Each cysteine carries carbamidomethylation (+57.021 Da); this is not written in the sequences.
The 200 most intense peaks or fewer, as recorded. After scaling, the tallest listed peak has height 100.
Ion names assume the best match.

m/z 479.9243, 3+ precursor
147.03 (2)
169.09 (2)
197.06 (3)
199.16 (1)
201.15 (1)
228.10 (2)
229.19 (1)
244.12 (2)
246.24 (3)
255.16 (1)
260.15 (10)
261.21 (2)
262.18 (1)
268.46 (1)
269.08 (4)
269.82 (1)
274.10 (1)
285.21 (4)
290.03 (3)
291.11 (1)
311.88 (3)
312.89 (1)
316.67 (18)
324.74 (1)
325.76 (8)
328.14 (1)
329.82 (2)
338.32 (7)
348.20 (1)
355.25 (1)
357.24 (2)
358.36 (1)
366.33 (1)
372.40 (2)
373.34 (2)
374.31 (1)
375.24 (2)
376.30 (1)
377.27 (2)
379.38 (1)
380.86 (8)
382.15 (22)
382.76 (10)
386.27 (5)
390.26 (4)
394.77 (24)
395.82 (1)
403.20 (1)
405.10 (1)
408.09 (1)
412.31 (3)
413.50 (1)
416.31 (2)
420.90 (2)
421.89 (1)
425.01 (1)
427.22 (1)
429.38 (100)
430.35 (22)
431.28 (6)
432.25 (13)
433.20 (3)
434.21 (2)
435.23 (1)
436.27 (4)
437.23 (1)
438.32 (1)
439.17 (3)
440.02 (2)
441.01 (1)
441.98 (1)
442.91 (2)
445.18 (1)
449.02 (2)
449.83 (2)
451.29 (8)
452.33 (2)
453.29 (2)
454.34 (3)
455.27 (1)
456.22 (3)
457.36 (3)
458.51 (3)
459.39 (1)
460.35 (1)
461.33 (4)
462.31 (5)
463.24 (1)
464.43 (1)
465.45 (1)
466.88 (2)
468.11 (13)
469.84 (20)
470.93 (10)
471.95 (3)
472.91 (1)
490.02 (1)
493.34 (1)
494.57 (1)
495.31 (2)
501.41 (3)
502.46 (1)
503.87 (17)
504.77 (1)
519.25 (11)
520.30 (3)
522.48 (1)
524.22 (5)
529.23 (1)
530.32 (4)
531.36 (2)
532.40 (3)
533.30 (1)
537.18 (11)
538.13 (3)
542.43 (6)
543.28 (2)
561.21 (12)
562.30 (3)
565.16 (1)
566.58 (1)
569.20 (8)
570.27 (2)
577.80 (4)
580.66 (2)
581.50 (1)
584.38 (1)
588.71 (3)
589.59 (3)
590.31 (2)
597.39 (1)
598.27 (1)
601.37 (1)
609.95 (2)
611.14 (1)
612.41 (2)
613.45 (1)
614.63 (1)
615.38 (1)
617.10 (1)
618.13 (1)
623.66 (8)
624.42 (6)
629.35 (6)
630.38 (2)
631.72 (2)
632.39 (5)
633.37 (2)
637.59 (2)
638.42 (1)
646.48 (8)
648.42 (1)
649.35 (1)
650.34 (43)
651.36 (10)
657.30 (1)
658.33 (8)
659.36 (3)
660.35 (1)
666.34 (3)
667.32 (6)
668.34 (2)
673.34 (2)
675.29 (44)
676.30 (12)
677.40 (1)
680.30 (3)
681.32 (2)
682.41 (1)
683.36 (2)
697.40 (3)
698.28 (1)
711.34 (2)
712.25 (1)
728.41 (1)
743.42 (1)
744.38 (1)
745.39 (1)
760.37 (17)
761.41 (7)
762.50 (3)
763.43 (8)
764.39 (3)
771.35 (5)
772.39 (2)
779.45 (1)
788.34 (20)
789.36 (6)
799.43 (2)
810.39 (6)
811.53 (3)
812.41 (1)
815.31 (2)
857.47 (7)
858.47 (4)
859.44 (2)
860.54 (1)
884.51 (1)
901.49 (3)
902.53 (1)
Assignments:
147.03,y1
260.15,y2
432.25,y4
561.21,y5
675.29,y6
788.34,y7
394.77,y7++
901.49,y8
436.27,b4
650.34,b6
763.43,b7
382.15,b7++
503.87,b9++
519.25,b5-H2O
316.67,b6-H2O++
537.18,b5 or y10++
433.20,y4 13C
437.23,b4 13C
562.30,y5 13C
651.36,b6 13C
676.30,y6 13C
764.39,b7 13C
789.36,y7 13C
902.53,y8 13C
First choice: HLNATIINEGDIK
Confidence: almost certain
Also possible: none
Bond coverage: 8 of 12
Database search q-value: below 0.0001

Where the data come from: Proteins were digested with trypsin. Instrument: LTQ Orbitrap Velos. Fragment tolerance: 0.5 m/z.